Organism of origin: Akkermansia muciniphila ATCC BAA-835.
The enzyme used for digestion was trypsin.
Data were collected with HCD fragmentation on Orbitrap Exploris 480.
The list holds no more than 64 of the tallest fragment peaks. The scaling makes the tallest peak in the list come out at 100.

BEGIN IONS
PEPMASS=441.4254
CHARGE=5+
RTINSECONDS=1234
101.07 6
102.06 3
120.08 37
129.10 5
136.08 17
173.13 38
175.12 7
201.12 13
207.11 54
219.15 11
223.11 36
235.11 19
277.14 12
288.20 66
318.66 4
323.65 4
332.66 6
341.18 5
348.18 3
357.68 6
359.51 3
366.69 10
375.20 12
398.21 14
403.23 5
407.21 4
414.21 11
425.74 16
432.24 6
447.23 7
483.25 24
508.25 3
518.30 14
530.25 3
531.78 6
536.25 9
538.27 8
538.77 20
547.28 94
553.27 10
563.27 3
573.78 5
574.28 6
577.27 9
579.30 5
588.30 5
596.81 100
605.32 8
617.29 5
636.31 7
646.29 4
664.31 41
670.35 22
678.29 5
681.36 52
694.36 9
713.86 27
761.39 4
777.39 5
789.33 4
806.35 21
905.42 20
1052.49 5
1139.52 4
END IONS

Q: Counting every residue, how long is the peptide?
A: It contains 18 residues.

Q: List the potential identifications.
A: SYREQISFVQDRPGHDLR
Probability correct: 99%
Other contenders: n/a

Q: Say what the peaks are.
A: 596.81 y10++ | 547.28 y9++ | 288.20 y2 | 207.11 internal SF-CO | 664.31 b5 | 173.13 internal IS-CO | 120.08 imm F | 223.11 a2 | 713.86 y12++ | 483.25 y8++ | 670.35 y11++ | 538.77 y9-NH3++ | 235.11 internal SF | 136.08 imm Y | 425.74 y7++ | 398.21 y10+++ | 201.12 internal IS | 375.20 internal FVQ | 414.21 internal REQ | 577.27 internal YREQ | 536.25 b4 | 694.36 y6 | 538.27 y9-H2O++ | 175.12 y1 | 636.31 a5 | 447.23 y11+++ | 332.66 b5++ | 101.07 imm Q | 579.30 y5-H2O | 403.23 y3 | 588.30 y10-NH3++ | 777.39 b6 | 761.39 y13-H2O++ | 323.65 b5-H2O++ | 407.21 b3 | 646.29 b5-H2O | 508.25 a4 | 102.06 imm E